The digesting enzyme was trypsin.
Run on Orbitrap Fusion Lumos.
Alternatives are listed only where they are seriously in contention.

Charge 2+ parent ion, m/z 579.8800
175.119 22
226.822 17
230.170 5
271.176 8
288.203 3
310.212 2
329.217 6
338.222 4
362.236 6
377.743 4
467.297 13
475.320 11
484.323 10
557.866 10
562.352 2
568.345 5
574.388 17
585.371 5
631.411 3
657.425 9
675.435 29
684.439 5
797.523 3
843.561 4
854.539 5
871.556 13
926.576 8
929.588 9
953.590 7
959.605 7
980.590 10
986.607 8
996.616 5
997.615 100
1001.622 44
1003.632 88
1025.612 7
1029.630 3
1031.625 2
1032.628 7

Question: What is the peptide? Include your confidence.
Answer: (+304.21)-GLVTPVLR
Conf.: almost certain, 99%

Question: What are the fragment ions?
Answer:
ion	m/z
y1	175.12
y2-NH3	271.18
y2	288.20
internal PVL	310.21
b1	362.24
y4-NH3	467.30
b2	475.32
y4	484.32
y5-NH3	568.35
b3	574.39
y5	585.37
b4-H2O	657.43
b4	675.44
y6	684.44
y7	797.52
a6	843.56
b6	871.56

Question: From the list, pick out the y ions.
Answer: y1, y2, y4, y5, y6 and y7.